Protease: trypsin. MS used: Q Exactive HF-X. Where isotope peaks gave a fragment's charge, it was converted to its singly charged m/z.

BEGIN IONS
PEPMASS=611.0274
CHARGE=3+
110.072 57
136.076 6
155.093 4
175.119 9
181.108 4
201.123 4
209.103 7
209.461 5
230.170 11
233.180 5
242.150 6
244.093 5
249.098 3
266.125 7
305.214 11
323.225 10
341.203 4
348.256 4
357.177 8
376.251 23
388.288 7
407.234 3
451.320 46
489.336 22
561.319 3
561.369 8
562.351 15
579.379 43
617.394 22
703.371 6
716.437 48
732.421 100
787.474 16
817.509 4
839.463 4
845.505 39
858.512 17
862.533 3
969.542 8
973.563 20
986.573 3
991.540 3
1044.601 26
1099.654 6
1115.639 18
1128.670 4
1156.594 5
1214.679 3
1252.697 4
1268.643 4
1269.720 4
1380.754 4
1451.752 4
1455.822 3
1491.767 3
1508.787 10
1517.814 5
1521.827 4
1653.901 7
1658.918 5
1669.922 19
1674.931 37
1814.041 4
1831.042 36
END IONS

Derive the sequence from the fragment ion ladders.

The precursor, m/z 611.0274 with charge state 3+, has neutral mass 1830.060 Da.

y series, read from the C-terminus, starting from water plus a proton (19.018):
y1 451.320: +432.302 = K(+304.21)
y2 579.379: +128.059 = Q
y3 716.437: +137.058 = H
y4 787.474: +71.037 = A
y5 858.512: +71.038 = A
y6 986.573: +128.061 = Q
y7 1099.654: +113.081 = L/I
y8 1214.679: +115.025 = D
y10 1455.822: +241.143 = maybe L/I + Q; order not shown
From the last y ion to the intact peptide (MH+): 375.25 = A with the terminal +304.21

b series, N-terminal residue first, counted from a proton (1.007):
b1 376.251: +375.244 = A with the terminal +304.21
b2 489.336: +113.085 = L/I
b3 617.394: +128.058 = Q
b4 732.421: +115.027 = D
b5 845.505: +113.084 = L/I
b6 973.563: +128.058 = Q
b7 1044.601: +71.038 = A
b8 1115.639: +71.038 = A
b9 1252.697: +137.058 = H
b10 1380.754: +128.057 = Q
What remains between the final b ion and the whole peptide (MH+, less water)? 432.30 = K(+304.21)

It matches [TMTpro]-ALQDLQAAHQK[TMTpro], which is 1830.061 Da by calculation. These steps cannot tell L from I.

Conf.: firm
Fragment assignments: 451.320 -> y1+; 579.379 -> y2+; 716.437 -> y3+; 787.474 -> y4+; 858.512 -> y5+; 986.573 -> y6+; 1099.654 -> y7+; 1214.679 -> y8+; 1455.822 -> y10+; 376.251 -> b1+; 489.336 -> b2+; 617.394 -> b3+; 732.421 -> b4+; 845.505 -> b5+; 973.563 -> b6+; 1044.601 -> b7+; 1115.639 -> b8+; 1252.697 -> b9+; 1380.754 -> b10+; 561.369 -> y2-H2O+; 562.351 -> y2-NH3+; 969.542 -> y6-NH3+; 348.256 -> a1+; 817.509 -> a5+; 181.108 -> internal AH-CO; 209.103 -> internal AH; 242.150 -> internal LQ; 244.093 -> internal QD; 266.125 -> internal HQ; 357.177 -> internal LQD; 110.072 -> immonium H; 305.214 -> cleaved tag